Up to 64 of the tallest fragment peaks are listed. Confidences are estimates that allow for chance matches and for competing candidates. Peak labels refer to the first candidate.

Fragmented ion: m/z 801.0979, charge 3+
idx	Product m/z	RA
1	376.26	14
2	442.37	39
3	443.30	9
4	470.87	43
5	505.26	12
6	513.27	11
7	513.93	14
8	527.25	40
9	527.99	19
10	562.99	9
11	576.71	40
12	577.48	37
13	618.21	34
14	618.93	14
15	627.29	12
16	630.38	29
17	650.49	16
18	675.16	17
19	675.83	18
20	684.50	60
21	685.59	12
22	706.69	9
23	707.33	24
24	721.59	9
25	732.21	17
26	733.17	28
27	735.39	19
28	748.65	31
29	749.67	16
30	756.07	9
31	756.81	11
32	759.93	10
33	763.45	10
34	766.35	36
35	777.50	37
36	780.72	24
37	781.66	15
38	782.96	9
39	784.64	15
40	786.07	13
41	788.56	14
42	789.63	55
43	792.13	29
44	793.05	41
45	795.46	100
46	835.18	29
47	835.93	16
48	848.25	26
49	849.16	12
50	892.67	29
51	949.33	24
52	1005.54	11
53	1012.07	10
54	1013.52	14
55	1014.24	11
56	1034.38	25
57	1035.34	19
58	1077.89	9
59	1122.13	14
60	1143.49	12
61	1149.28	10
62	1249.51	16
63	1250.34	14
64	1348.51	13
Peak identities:
376.26 y1
505.26 y2
618.21 y3
733.17 y4
848.25 y5
1034.38 y6
1249.51 y8
732.21 b4
576.71 b8 2+
627.29 b9 2+
684.50 b10 2+
777.50 b11 2+
892.67 b13 2+
949.33 b14 2+
1013.52 b15 2+
835.18 y12 2+ or b12 2+
849.16 y5 M+1
1035.34 y6 M+1
1250.34 y8 M+1
Peptide call: (tmt)-YPIEHGIITNWDDIEK(tmt)
Estimated probability: 0.99
Modified residues: a TMT 6/10/11-plex tag on the N-terminus and a TMT 6/10/11-plex tag on K16
Formula: C105[13C]8H171N23[15N]2O32
Theoretical neutral mass: 2400.2731 Da
Error: -0.5 ppm
Matched intensity: 33%
Bond coverage: 9 of 15
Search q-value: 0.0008
Protein's organism: Mus musculus

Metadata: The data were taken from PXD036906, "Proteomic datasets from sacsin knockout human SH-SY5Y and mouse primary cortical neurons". The sample was sourced from Mus musculus. The protein sample was treated with trypsin for digestion. Tandem mass spectra were obtained by CID. Low-resolution MS/MS; allow 0.5 m/z on fragment masses.